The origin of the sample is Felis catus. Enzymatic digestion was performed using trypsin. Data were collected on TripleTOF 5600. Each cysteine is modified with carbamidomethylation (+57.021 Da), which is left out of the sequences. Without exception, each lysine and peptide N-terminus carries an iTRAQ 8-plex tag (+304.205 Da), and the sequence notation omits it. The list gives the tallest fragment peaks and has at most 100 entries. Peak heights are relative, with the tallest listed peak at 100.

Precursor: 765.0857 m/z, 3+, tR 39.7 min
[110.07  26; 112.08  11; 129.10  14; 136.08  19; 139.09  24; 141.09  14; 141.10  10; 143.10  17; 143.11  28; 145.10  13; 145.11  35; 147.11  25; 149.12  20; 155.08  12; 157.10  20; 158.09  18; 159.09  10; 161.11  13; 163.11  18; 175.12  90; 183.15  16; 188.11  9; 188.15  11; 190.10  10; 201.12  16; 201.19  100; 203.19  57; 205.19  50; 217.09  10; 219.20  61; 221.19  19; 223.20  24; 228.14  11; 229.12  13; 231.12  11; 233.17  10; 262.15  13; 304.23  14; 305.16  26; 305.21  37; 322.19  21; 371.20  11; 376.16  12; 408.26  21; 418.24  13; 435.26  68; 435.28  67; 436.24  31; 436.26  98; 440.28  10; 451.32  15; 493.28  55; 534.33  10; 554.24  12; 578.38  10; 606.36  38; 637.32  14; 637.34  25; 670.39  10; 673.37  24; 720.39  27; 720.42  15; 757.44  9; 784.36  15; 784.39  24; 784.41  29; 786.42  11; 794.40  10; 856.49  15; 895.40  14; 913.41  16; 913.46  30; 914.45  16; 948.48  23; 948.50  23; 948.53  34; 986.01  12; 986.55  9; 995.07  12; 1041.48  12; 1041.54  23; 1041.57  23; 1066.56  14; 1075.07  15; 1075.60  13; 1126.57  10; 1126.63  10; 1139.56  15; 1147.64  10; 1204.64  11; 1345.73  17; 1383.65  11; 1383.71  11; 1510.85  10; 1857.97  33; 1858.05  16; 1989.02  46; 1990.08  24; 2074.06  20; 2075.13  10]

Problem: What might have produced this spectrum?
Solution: MGIGGLDKEFSDIFR
Confidence: near certain, 99%

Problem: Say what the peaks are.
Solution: {"y1-NH3": 158.09, "y1": 175.12, "y2-NH3": 305.16, "whole tag": 305.21, "y2": 322.19, "a1": 408.26, "y3-NH3": 418.24, "y3": 435.28, "b2": 493.28, "b3": 606.36, "y5": 637.32, "y8 2+": 673.37, "b5": 720.39, "y6": 784.39, "y7": 913.46, "b7": 948.50, "b13 2+": 986.55, "y8": 1345.73, "y14": 1857.97}

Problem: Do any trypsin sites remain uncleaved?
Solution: Number missed: 1, directly after K8.

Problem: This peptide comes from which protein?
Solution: Vesicle-fusing ATPase (NSF, A0ABI7Y1H0), residues 320 to 334.

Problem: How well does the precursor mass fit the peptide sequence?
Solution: theoretical_mz=765.0872; error=-2.0 ppm.

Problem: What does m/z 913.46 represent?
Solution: m/z 913.46 is identified as y7, representing the last 7 residues (EFSDIFR), charge 1+.